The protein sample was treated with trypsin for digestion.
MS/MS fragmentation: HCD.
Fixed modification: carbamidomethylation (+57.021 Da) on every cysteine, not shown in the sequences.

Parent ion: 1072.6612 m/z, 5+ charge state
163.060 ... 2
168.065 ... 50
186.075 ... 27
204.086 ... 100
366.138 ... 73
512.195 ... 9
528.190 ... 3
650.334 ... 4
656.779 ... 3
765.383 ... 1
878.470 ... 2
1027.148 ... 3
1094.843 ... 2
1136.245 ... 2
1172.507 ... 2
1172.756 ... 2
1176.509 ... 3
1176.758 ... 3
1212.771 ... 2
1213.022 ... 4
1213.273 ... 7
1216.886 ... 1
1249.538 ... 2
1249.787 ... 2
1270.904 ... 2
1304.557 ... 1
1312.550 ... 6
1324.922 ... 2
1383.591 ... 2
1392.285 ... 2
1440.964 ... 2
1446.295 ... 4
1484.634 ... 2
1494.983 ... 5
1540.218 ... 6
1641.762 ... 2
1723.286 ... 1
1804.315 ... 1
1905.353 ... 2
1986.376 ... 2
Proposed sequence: AEIHGGSLINLTWTAPGDDYDHGTAHK, glycosylated (about 2483 Da of glycan, composition uncertain) (probable, 90%)
Neutral mass: 5358.270 Da
Peak assignments: [(168.065, "ox HexNAc-2H2O"), (186.075, "ox HexNAc-H2O"), (204.086, "ox HexNAc"), (366.138, "ox HexHexNAc"), (512.195, "ox HexHexNAcFuc"), (528.190, "ox Hex2HexNAc"), (650.334, "y6"), (656.779, "y12++"), (765.383, "b8"), (878.470, "b9"), (1027.148, "Y1+++"), (1094.843, "Y2+++"), (1312.550, "y12"), (1383.591, "y13"), (1484.634, "y14"), (1540.218, "Y1++"), (1641.762, "Y2++")]